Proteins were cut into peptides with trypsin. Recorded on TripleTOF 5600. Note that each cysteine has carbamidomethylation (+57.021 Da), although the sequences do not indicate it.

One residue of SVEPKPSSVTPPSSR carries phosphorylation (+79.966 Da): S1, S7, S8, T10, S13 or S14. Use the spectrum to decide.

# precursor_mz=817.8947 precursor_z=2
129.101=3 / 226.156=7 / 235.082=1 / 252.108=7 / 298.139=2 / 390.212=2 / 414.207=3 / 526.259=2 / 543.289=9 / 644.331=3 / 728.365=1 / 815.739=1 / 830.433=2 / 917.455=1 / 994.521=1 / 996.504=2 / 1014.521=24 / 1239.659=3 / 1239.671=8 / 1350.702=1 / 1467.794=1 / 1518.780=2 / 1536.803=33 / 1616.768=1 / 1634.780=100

It is on S1, making the peptide S(ph)VEPKPSSVTPPSSR. ion(s): y10 at 1014.521, y12 at 1239.671 and y14 at 1467.794 | fits: S1 | does not fit: S7. Modification at S1 explains y8 at 830.433, y10 at 1014.521 and y12 at 1239.671; modification at S8 does not. It is S1, and not T10, that fits y6 at 644.331, y10 at 1014.521 and y12 at 1239.671.

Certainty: 0.99
Annotated peaks:
| m/z | ion |
|---|---|
| 298.139 | b3-H3PO4 |
| 526.259 | y5-NH3 |
| 543.289 | y5 |
| 644.331 | y6 |
| 830.433 | y8 |
| 917.455 | y9 |
| 994.521 | b10-H3PO4 |
| 996.504 | y10-H2O |
| 1014.521 | y10 |
| 1239.671 | y12 |
| 1350.702 | y13-H2O |
| 1467.794 | y14 |
| 1634.780 | p |